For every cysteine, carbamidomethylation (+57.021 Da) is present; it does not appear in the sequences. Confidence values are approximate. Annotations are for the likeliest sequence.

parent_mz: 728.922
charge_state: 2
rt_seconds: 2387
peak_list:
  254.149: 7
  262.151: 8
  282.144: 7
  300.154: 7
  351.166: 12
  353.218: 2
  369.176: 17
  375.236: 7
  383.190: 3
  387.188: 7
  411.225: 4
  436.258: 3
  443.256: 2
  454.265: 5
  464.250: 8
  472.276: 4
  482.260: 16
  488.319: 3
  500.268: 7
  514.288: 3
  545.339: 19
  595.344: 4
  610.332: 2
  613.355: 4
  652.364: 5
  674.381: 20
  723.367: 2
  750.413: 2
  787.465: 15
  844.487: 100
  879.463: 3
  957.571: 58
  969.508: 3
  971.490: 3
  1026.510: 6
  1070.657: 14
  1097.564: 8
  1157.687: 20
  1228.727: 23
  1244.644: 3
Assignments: 262.15 = y2 +SR, 375.24 = y3 +L, 488.32 = y4 +L, 545.34 = y5 +G, 674.38 = y6 +E, 787.47 = y7 +L, 844.49 = y8 +G, 957.57 = y9 +L, 1070.66 = y10 +L, 1157.69 = y11 +S, 1228.73 = y12 +A, 300.15 = b3 +EVA, 387.19 = b4 +S, 500.27 = b5 +L, 613.36 = b6 +L, 282.14 = b3-H2O, 369.18 = b4-H2O, 482.26 = b5-H2O, 595.34 = b6-H2O, 652.36 = b7-H2O, 472.28 = a5
Candidate: EVASLLGLEGLLSR
ID confidence: high, 99%
Formula: C64H113N17O21; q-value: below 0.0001; Protein match: Sugar ABC transporter, ATP-binding protein (MXAN_7225, Q1CW85); Location: 117-130; Organism: Myxococcus xanthus; Stretches of unproven order: E1-V2, S13-R14

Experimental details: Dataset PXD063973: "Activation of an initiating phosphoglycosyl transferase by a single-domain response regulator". Sampled organism(s): Myxococcus xanthus DK 1622. Sample details: strain: DK1622 background; material: cells. Digestion: trypsin. Which instrument and fragmentation? Orbitrap Exploris 480 and HCD.